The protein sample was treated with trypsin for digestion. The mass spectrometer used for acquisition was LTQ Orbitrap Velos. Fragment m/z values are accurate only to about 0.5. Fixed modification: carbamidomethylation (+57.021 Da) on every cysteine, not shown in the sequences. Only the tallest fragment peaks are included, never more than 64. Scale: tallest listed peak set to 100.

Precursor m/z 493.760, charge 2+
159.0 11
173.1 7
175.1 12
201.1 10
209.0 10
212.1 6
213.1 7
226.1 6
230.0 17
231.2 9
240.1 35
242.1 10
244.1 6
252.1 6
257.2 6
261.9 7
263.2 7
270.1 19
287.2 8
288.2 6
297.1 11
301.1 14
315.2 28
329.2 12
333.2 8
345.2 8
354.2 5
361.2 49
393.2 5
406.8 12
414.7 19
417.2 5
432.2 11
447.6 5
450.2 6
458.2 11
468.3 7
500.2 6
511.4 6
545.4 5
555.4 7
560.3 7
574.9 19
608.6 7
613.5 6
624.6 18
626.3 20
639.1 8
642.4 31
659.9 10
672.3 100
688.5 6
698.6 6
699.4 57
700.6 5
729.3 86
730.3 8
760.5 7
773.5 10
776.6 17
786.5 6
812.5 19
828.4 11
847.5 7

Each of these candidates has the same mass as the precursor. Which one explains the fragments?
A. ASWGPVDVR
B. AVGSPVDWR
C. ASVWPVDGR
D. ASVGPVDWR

Answer: D (ASVGPVDWR). How many b and y ions does each candidate match? 8 for A, 10 for B, 7 for C and 14 for D.

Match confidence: 99%
Peak assignments: 175.1 is y(1), 230.0 is a(3), 240.1 is b(3)-H2O, 297.1 is b(4)-H2O, 315.2 is b(4), 361.2 is y(2), 414.7 is y(7)²⁺, 458.2 is y(3)-H2O or y(8)²⁺, 511.4 is b(6), 626.3 is b(7), 672.3 is y(5), 729.3 is y(6), 730.3 is y(6) iso1, 812.5 is b(8), 828.4 is y(7)